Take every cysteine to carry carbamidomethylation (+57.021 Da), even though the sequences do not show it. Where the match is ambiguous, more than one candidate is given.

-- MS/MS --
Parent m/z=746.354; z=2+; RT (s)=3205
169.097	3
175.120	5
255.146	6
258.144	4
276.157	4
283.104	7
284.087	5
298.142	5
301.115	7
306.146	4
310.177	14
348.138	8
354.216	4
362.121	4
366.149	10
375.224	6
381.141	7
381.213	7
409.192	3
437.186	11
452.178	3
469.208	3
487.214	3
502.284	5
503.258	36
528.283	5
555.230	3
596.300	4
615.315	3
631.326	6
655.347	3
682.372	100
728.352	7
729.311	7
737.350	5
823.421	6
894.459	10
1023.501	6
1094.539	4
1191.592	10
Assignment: QGDPAEAGEYVVEK
Confidence: 0.99
Modified residues: none; Molecular formula: C64H98N16O25; Cleavages seen: 7 of 13; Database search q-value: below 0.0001; Measured neutral mass: 1490.693 Da; Stretches of unproven order: Q1-D3, G8-V11, E13-K14
Peak labels: 1191.592 -> y11; 894.459 -> y8; 283.104 -> b3-H2O; 381.141 -> b4-NH3; 301.115 -> b3; 823.421 -> y7; 1023.501 -> y9; 375.224 -> y3; 284.087 -> b3-NH3; 737.350 -> prec-H2O^2; 298.142 -> int PAE; 258.144 -> y2-H2O; 1094.539 -> y10; 276.157 -> y2; 596.300 -> y11^2; 452.178 -> b5-NH3; 469.208 -> b5

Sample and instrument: Taxon: Bombyx mori. Experimental condition: material: whole animal; time: pupa, day 3 post-pupation; stage: pupa. Digestion was done with trypsin. Note that the data were acquired on Orbitrap Exploris 480 with HCD fragmentation.